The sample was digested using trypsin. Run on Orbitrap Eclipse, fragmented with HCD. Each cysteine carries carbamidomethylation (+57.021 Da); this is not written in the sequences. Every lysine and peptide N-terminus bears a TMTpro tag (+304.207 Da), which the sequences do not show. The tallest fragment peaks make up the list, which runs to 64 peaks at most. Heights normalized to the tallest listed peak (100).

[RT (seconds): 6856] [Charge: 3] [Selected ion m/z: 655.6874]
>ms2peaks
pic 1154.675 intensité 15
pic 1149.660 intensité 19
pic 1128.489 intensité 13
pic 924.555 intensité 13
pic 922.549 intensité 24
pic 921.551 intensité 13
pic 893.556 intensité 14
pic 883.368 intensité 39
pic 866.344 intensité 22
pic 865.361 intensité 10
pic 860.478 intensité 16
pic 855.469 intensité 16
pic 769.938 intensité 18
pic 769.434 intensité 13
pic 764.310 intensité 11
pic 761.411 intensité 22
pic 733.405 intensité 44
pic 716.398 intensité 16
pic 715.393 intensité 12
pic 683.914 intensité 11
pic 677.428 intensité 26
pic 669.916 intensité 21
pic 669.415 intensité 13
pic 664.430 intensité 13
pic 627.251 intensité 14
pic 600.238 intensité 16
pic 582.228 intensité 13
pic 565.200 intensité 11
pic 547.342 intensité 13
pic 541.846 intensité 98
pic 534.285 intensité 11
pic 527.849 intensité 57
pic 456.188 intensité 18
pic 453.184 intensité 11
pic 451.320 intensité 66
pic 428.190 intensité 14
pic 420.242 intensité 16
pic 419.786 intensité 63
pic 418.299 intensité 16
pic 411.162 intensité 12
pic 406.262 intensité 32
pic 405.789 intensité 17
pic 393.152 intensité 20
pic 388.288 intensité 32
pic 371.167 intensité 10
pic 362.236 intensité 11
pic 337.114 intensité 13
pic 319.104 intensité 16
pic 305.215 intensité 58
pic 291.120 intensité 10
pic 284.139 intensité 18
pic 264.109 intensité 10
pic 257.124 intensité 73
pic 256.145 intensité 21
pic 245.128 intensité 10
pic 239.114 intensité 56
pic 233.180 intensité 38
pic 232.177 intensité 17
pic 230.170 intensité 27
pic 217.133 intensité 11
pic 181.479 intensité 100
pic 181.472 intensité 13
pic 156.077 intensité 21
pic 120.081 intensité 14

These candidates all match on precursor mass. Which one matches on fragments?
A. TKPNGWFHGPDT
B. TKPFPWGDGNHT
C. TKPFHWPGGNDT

Chosen: B (TKPFPWGDGNHT).

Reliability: high
Interpreted peaks: 120.081 is imm(F), 239.114 is y2-H2O, 257.124 is y2, 305.215 is cleaved tag, 371.167 is y3, 406.262 is b1, 411.162 is y4-NH3, 419.786 is b2²⁺, 428.190 is y4, 456.188 is PWGD internal, 541.846 is b4²⁺, 582.228 is y6-H2O, 600.238 is y6, 627.251 is PWGDGN internal, 677.428 is KPF internal, 769.434 is b8²⁺, 769.938 is b8²⁺ iso1, 865.361 is y8-H2O, 866.344 is y8-NH3, 883.368 is y8